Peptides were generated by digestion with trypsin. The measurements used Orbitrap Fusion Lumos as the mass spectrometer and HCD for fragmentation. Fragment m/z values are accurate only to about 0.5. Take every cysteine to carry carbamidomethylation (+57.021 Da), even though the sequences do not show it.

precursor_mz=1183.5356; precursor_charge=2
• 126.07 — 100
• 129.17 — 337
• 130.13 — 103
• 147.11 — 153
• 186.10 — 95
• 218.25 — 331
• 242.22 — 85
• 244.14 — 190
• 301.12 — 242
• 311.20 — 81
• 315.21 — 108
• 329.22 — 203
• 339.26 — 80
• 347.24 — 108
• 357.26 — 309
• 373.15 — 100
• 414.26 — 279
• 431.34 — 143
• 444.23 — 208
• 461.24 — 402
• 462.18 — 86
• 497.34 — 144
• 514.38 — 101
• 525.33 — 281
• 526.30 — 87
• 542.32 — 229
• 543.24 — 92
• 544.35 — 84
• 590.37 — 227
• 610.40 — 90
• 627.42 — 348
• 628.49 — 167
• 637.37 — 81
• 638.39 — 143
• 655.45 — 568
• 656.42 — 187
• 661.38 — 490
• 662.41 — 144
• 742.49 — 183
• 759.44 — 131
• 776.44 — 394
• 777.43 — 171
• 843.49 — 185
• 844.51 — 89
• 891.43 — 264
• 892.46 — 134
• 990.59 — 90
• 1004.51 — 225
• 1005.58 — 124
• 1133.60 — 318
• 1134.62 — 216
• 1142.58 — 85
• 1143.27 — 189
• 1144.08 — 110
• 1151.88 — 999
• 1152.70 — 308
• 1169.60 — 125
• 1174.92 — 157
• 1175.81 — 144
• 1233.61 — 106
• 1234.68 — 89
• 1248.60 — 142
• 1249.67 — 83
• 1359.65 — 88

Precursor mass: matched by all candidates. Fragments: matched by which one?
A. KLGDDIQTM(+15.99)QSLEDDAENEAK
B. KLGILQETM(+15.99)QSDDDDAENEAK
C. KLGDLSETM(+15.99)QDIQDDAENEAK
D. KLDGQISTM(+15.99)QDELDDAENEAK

KLDGQISTM(+15.99)QDELDDAENEAK, listed as D.

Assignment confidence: near certain, 99%
Matched peaks:
b6	655.45
y6	661.38
y4	461.24
y7	776.44
a6	627.42
y1-H2O	129.17
y2	218.25
y10	1133.60
b3	357.26
b5-NH3	525.33
b4	414.26
y8	891.43
b5	542.32
y5	590.37
y9	1004.51
y10 isotope	1134.62
y4-NH3	444.23
a3 or y3-H2O	329.22
b6 isotope	656.42
b8	843.49
b7	742.49
y7 isotope	777.43
y1	147.11
y6 isotope	662.41
b6-NH3	638.39
y11	1248.60
y8 isotope	892.46
y7-NH3	759.44
y9 isotope	1005.58
y3	347.24
b11	1233.61
a5	514.38
b5 isotope	543.24
b9	990.59
b11 isotope	1234.68
b8 isotope	844.51
y12-NH3	1359.65
b5-NH3 isotope	526.30
y4 isotope	462.18
b2	242.22
y11 isotope	1249.67
b6-H2O	637.37
b3-H2O	339.26